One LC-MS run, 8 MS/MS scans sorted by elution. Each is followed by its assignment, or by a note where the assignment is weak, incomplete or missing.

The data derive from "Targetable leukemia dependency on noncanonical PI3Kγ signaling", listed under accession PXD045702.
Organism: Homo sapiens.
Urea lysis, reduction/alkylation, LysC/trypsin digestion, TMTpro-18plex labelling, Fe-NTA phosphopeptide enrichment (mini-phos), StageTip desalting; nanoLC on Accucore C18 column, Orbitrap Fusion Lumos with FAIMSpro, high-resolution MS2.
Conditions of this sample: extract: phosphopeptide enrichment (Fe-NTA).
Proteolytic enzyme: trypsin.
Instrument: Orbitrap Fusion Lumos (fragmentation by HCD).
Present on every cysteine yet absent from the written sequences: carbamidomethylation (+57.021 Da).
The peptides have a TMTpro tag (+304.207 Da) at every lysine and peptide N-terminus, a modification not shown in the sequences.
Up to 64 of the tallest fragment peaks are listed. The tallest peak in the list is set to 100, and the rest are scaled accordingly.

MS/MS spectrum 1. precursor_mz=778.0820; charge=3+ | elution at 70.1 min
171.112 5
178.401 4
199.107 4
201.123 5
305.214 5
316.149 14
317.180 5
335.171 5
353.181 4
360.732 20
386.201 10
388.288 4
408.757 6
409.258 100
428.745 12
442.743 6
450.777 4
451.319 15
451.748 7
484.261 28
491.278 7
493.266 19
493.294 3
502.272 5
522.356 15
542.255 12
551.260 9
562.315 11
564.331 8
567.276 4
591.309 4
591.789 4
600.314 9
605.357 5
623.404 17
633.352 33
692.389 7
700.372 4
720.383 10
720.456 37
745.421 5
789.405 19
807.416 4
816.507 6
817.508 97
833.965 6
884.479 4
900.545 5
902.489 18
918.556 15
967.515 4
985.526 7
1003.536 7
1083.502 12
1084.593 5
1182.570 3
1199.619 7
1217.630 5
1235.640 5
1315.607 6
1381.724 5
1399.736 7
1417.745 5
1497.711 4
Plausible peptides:
1. ADAASS(+79.97)LTVDVTPPTAK 0.95
Ions assigned: 171.11 -> internal TP-CO, 199.11 -> internal TP, 201.12 -> internal TV, 305.21 -> tag ion, 316.15 -> internal TVD, 360.73 -> y4++, 409.26 -> y5++, 450.78 -> y6-H2O++, 451.32 -> y1, 491.28 -> b2, 522.36 -> y2, 562.32 -> b3, 605.36 -> a4, 623.40 -> y3, 633.35 -> b4, 692.39 -> a5, 720.38 -> b5, 720.46 -> y4, 745.42 -> p-H3PO4+++, 789.41 -> b6-H3PO4, 817.51 -> y5, 900.55 -> y6-H2O, 902.49 -> b7-H3PO4, 918.56 -> y6, 1003.54 -> b8-H3PO4, 1083.50 -> b8-H2O, 1182.57 -> b9-H2O, 1217.63 -> b10-H3PO4, 1315.61 -> b10, 1417.75 -> b12-H3PO4, 1497.71 -> b12-H2O

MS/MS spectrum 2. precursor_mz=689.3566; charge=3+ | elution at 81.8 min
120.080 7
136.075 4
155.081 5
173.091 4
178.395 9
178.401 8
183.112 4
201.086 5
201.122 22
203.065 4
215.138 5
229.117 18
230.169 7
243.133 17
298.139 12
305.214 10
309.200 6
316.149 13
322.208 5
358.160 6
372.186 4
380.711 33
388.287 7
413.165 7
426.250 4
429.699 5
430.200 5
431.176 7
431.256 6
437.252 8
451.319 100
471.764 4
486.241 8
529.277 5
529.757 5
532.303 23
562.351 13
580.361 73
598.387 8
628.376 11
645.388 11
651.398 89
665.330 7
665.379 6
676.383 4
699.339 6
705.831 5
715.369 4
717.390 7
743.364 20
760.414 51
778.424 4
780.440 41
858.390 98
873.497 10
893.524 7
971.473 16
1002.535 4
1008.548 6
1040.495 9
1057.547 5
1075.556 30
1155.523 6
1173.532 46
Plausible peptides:
1. GS(+79.97)TLDLSDLEAEK 0.90
2. GST(+79.97)LDLSDLEAEK 0.10
These differ only in where the modification sits.
Ions assigned (first sequence): 173.09 -> internal EA-CO, 183.11 -> internal LS-H2O, 201.09 -> internal EA, 201.12 -> internal LS, 203.07 -> internal SD, 215.14 -> internal TL, 229.12 -> internal LD, 243.13 -> internal LE, 298.14 -> internal DLS-H2O, 305.21 -> tag ion, 316.15 -> internal DLS, 358.16 -> internal DLE, 431.18 -> internal DLSD, 431.26 -> b2-H3PO4, 451.32 -> y1, 532.30 -> b3-H3PO4, 562.35 -> y2-H2O, 580.36 -> y2, 645.39 -> b4-H3PO4, 651.40 -> y3, 715.37 -> a4, 743.36 -> b4, 760.41 -> b5-H3PO4, 780.44 -> y4, 858.39 -> b5, 873.50 -> b6-H3PO4, 893.52 -> y5, 971.47 -> b6, 1008.55 -> y6, 1040.50 -> b7-H2O, 1075.56 -> b8-H3PO4, 1155.52 -> b8-H2O, 1173.53 -> b8

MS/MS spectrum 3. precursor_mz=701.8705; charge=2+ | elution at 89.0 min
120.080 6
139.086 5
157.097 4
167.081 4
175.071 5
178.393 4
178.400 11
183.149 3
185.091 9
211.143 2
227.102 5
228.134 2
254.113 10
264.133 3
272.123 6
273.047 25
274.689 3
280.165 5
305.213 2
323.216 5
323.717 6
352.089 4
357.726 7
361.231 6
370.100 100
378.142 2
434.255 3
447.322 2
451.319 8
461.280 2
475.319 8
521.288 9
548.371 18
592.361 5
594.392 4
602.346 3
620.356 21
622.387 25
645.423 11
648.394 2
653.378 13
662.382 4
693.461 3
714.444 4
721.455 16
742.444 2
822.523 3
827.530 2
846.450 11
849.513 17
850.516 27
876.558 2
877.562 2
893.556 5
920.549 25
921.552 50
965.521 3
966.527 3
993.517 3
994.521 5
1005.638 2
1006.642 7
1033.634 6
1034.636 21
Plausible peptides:
1. GLFVQALPS(+79.97)S 0.85
2. GLFVQALPSS(+79.97) 0.15
These differ only in where the modification sits.
Ions assigned (first sequence): 120.08 -> imm(F), 175.07 -> y2-H3PO4, 183.15 -> internal LP-CO, 211.14 -> internal LP, 228.13 -> internal VQ, 272.12 -> y3-H3PO4, 273.05 -> y2, 305.21 -> tag ion, 352.09 -> y3-H2O, 370.10 -> y3, 378.14 -> internal LPS(+79.97), 447.32 -> a2, 475.32 -> b2, 594.39 -> a3, 622.39 -> b3, 693.46 -> a4, 721.46 -> b4, 849.51 -> b5, 920.55 -> b6, 1005.64 -> a7, 1033.63 -> b7

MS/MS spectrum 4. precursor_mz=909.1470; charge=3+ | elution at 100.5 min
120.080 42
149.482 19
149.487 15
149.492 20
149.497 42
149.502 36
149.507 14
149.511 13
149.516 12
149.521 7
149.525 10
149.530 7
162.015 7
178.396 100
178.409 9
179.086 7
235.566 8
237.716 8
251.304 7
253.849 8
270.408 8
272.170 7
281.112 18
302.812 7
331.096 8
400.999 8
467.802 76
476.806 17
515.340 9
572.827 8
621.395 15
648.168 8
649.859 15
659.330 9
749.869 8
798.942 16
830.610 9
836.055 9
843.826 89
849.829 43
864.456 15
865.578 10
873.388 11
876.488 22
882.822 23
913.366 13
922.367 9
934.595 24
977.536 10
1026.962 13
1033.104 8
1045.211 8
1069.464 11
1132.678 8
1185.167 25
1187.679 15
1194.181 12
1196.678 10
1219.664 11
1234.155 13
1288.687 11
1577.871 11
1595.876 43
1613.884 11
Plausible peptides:
1. KQS(+79.97)PPLS(+79.97)LEIYQTLSPR 0.90
Ions assigned: 272.17 -> y2, 467.80 -> b3-H3PO4++, 621.40 -> b6-H3PO4++, 864.46 -> y7, 865.58 -> b2, 876.49 -> p-H3PO4+++, 934.60 -> b3-H3PO4, 977.54 -> y8, 1219.66 -> y10, 1288.69 -> y11-H3PO4, 1595.88 -> y14-H3PO4

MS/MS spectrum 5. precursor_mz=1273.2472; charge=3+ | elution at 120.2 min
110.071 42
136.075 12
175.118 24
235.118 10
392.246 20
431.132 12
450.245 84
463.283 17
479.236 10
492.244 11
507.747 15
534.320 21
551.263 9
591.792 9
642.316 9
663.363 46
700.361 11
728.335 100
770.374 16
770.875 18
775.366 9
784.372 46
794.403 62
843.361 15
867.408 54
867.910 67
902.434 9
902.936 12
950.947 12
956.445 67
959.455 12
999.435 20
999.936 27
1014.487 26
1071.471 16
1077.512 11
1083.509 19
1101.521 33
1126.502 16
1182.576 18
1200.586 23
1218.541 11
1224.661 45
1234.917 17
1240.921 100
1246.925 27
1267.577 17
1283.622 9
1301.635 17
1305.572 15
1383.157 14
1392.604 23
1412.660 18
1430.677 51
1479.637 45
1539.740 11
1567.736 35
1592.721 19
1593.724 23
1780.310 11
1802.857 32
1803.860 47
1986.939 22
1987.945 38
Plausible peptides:
1. SAAEMYGSVTEHPS(+79.97)PSPLLSSSFDLDYDFQR 0.98
Ions assigned: 110.07 -> imm(H), 136.08 -> imm(Y), 175.12 -> y1, 235.12 -> internal HP, 392.25 -> b1, 450.25 -> y3, 463.28 -> b2, 534.32 -> b3, 663.36 -> b4, 728.34 -> y5, 775.37 -> b12-H2O++, 784.37 -> b12++, 794.40 -> b5, 843.36 -> y6, 867.41 -> b14-H3PO4++, 867.91 -> b14-H3PO4++ 13C, 956.45 -> y7, 959.46 -> b16-H3PO4++, 999.44 -> b16-H2O++, 999.94 -> b16-H2O++ 13C, 1014.49 -> b7, 1071.47 -> y8, 1083.51 -> b8-H2O, 1101.52 -> b8, 1182.58 -> b9-H2O, 1200.59 -> b9, 1218.54 -> y9, 1267.58 -> p-NH3+++, 1283.62 -> b10-H2O, 1301.64 -> b10, 1305.57 -> y10, 1392.60 -> y11, 1412.66 -> b11-H2O, 1430.68 -> b11, 1479.64 -> y12, 1539.74 -> a12, 1567.74 -> b12, 1592.72 -> y13, 1593.72 -> y28-H3PO4++, 1802.86 -> y15, 1803.86 -> y15 13C, 1986.94 -> y17, 1987.95 -> y17 13C

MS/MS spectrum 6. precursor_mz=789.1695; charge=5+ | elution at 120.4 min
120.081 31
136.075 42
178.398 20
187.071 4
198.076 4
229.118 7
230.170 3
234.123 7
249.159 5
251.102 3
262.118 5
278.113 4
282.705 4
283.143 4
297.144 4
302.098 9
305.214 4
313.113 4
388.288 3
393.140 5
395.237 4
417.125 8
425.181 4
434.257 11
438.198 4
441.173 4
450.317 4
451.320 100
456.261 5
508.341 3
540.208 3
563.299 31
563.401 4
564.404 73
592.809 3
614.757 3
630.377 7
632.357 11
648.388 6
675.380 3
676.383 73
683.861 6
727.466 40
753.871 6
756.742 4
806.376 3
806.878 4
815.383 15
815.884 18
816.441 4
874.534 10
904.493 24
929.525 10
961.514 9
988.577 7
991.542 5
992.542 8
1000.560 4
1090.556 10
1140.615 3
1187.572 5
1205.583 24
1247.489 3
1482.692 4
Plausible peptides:
1. EELLDGEDYNFLQGASDQESNGS(+79.97)ANFYIK 0.35
2. EELLDGEDYNFLQGASDQES(+79.97)NGSANFYIK 0.30
3. EELLDGEDYNFLQGAS(+79.97)DQESNGSANFYIK 0.25
These differ only in where the modification sits.
Ions assigned (first sequence): 120.08 -> imm(F), 136.08 -> imm(Y), 187.07 -> internal GE, 229.12 -> internal LD, 234.12 -> internal NF-CO, 262.12 -> internal NF, 278.11 -> internal YN, 282.71 -> y2++, 302.10 -> internal DGE, 305.21 -> tag ion, 393.14 -> internal DYN, 417.13 -> internal DGED, 425.18 -> internal YNF, 434.26 -> b1, 451.32 -> y1, 540.21 -> internal DYNF, 563.30 -> b2, 564.40 -> y2, 648.39 -> a3, 676.38 -> b3, 727.47 -> y3, 874.53 -> y4, 904.49 -> b5, 961.51 -> b6, 988.58 -> y5, 1090.56 -> b7, 1187.57 -> b8-H2O, 1205.58 -> b8, 1482.69 -> b10

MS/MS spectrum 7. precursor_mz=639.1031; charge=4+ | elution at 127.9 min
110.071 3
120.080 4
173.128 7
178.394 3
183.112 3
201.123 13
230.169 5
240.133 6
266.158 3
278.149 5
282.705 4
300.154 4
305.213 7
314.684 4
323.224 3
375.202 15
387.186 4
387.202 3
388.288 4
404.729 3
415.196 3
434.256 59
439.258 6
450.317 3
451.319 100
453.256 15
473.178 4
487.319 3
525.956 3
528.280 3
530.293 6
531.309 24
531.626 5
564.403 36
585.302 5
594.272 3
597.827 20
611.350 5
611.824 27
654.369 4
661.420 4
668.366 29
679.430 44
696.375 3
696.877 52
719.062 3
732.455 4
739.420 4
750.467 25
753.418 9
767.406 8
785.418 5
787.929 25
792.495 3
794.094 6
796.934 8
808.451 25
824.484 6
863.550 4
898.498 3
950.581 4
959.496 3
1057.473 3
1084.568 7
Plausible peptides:
1. EPPPT(+79.97)PPGYLGISLADLK 0.99
Ions assigned: 173.13 -> internal IS-CO, 183.11 -> internal IS-H2O, 201.12 -> internal IS, 282.71 -> y2++, 300.15 -> internal LAD, 305.21 -> tag ion, 387.19 -> internal SLAD, 415.20 -> internal PPGY, 434.26 -> b1, 451.32 -> y1, 473.18 -> internal PPPT(+79.97), 528.28 -> internal PPGYL, 531.31 -> b2, 564.40 -> y2, 585.30 -> internal PPGYLG, 661.42 -> y3-H2O, 679.43 -> y3, 732.46 -> y4-H2O, 750.47 -> y4, 808.45 -> b5-H3PO4, 824.48 -> y13++, 863.55 -> y5, 950.58 -> y6

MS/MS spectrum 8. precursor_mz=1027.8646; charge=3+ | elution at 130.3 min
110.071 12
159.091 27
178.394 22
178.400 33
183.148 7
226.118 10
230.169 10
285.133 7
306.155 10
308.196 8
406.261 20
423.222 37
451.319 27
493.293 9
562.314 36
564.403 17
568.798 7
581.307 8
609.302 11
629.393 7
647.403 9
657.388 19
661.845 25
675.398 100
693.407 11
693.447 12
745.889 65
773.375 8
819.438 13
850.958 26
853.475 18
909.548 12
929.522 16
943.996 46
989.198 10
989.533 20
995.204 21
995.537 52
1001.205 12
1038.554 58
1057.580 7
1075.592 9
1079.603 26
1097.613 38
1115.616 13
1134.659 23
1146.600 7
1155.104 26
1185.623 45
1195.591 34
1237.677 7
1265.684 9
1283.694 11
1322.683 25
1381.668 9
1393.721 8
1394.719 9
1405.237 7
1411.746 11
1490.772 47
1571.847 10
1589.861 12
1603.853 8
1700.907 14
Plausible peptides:
1. TSS(+79.97)LPPLDWPLPAHFGQCELK 0.95
Ions assigned: 110.07 -> imm(H), 159.09 -> imm(W), 285.13 -> internal HF, 306.16 -> internal PAH, 308.20 -> internal LPP, 406.26 -> b1, 423.22 -> internal PPLD, 451.32 -> y1, 493.29 -> b2, 562.31 -> b3-H3PO4, 564.40 -> y2, 609.30 -> internal PPLDW, 661.85 -> y8++, 675.40 -> b4-H3PO4, 693.45 -> y3, 745.89 -> y10++, 773.38 -> b4, 850.96 -> y12++, 853.48 -> y4, 944.00 -> y13++, 995.20 -> p-H3PO4+++, 995.54 -> p-H3PO4+++ 13C, 1038.55 -> y6, 1097.61 -> b8-H3PO4, 1146.60 -> y17-NH3++, 1155.10 -> y17++, 1185.62 -> y7, 1195.59 -> b8, 1283.69 -> b9-H3PO4, 1322.68 -> y8, 1381.67 -> b9, 1393.72 -> y9, 1394.72 -> y9 13C, 1490.77 -> y10, 1603.85 -> y11, 1700.91 -> y12